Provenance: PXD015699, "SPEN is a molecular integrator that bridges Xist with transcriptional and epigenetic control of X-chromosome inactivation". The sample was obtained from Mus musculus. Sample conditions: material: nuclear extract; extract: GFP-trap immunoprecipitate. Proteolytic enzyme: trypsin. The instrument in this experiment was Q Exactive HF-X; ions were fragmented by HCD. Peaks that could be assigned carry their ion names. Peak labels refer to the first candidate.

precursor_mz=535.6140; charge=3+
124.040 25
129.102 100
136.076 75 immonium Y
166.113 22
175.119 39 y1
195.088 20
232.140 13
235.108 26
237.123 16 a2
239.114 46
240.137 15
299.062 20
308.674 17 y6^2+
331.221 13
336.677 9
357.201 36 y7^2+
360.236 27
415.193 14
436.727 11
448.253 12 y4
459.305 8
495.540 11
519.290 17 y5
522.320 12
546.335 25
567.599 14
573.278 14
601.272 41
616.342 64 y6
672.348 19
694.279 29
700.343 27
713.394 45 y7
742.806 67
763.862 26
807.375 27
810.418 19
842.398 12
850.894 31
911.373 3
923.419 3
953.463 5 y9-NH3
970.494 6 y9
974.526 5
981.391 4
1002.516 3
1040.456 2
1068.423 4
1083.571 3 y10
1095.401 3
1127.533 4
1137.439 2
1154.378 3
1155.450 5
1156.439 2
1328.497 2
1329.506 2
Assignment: YTEKLQEPPASSVR
How sure: 99%
Modifications: none
Calculated mass: 1603.8206 Da
Share of listed intensity explained: 30%
Backbone bonds with an ion: 7 of 13
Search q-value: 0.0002
Neutral mass: 1603.820 Da
Residues the ladder does not order: Y1-K4, Q6-E7, S11-V13